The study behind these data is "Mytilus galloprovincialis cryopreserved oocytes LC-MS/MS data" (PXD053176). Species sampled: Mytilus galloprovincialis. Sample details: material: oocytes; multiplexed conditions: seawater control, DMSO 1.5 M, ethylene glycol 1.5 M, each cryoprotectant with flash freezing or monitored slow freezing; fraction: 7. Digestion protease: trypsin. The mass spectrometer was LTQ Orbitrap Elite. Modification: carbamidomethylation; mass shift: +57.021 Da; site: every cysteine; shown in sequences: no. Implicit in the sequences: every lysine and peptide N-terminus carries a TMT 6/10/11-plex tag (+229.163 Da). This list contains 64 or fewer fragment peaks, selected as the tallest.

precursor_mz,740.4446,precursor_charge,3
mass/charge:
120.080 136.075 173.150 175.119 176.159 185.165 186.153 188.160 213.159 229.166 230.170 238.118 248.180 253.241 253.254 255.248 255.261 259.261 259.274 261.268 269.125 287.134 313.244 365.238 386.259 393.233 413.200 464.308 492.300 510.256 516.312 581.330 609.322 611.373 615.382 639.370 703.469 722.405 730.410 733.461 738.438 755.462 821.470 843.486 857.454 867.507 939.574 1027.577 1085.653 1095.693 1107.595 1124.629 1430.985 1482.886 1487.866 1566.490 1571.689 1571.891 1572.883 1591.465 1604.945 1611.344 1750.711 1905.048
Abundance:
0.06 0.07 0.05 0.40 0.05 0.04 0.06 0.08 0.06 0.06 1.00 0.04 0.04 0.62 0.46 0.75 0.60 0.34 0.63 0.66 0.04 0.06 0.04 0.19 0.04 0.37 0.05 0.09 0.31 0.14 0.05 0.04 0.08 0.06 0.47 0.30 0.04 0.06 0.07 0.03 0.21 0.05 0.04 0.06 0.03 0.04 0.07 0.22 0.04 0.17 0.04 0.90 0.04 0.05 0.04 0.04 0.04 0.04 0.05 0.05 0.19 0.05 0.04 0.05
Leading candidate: YVFVKPPSIDVLVER
How sure: 0.99
Explained intensity: 50%; Backbone bonds with an ion: 11 of 14; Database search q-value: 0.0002; Order not shown by the fragments: P7-S8, L12-E14
Labelled peaks: 120.080: imm F | 136.075: imm Y | 175.119: y1 | 230.170: intact tag | 287.134: y2-NH3 | 365.238: a1 | 393.233: b1 | 413.200: int PSID | 464.308: a2 | 492.300: b2 | 510.256: int PPSID | 516.312: y4 | 609.322: int PPSIDV | 611.373: a3 | 615.382: y5 | 639.370: b3 | 703.469: int VFVK | 730.410: y6 | 738.438: b4 | 843.486: y7 | 1027.577: y9 | 1095.693: b5 | 1107.595: y10-NH3 | 1124.629: y10 | 1604.945: b10